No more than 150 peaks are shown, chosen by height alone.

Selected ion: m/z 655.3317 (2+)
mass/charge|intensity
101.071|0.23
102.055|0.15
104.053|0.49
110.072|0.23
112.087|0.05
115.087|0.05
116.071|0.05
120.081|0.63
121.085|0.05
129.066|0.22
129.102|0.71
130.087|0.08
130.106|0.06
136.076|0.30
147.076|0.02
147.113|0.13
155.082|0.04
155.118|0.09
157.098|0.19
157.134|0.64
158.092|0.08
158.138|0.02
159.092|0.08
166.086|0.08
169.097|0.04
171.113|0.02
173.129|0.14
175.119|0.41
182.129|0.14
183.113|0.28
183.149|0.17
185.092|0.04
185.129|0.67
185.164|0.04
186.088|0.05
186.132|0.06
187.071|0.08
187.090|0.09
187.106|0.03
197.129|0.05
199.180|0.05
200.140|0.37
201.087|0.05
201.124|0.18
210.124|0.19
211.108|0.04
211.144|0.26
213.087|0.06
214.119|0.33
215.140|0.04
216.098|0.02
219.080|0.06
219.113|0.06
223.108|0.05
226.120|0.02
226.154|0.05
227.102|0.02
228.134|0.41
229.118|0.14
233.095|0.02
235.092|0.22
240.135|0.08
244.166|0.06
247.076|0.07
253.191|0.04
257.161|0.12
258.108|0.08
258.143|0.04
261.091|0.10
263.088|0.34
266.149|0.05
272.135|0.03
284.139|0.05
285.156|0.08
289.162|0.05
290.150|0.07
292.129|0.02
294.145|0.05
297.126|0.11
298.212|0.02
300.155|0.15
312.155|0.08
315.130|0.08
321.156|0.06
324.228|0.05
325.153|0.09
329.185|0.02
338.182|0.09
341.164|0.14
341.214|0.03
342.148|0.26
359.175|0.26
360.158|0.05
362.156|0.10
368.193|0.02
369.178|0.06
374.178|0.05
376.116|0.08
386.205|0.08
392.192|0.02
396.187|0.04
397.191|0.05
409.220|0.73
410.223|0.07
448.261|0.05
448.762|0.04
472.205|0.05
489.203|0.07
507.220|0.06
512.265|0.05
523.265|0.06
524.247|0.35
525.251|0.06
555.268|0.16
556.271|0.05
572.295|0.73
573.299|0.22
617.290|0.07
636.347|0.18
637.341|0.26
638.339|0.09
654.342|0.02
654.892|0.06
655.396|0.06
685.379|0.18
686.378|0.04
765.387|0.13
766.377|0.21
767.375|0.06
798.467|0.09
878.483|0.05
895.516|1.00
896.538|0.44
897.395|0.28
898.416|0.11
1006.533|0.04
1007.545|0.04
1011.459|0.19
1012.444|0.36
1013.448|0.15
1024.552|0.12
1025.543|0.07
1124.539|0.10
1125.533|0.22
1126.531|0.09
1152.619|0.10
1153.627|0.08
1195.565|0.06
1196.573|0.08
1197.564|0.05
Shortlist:
- LALDMEIN[Deamidated]AYR, probability 0.98
Modified residues: deamidation on N8
Theoretical neutral mass: 1308.6384 Da
Mass error: +8.0 ppm
Cleavages seen: 9 of 10
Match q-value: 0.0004
From protein: Lamin-B2 (LMNB2, Q03252)
Location: 382-392
Protein's organism: Homo sapiens
Labelled peaks: {"409.220": "y3", "185.129": "b2", "157.134": "a2", "104.053": "immonium M", "175.119": "y1", "1012.444": "y8", "524.247": "y4", "136.076": "immonium Y", "637.341": "y5", "1125.533": "y9", "766.377": "y6", "102.055": "immonium E", "300.155": "int ALD", "1013.448": "y8 isotope", "638.339": "y5 isotope", "338.182": "y2", "1126.531": "y9 isotope", "158.092": "y1-17", "1196.573": "y10", "376.116": "int DME", "489.203": "int LDME", "410.223": "y3 isotope", "507.220": "y4-17", "321.156": "y2-17", "525.251": "y4 isotope", "767.375": "y6 isotope", "186.132": "b2 isotope", "374.178": "int MEI", "360.158": "int LDM", "112.087": "immonium R-17", "392.192": "y3-17", "298.212": "b3", "158.138": "a2 isotope"}

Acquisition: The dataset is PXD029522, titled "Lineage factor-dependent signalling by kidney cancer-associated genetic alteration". Sample organism: Homo sapiens. The sample: material: cells; health: clear cell renal cell carcinoma; treatment: anti-HIF2A pull-down. Proteins were cut into peptides with trypsin. The spectra come from Q Exactive, and fragmentation was by HCD.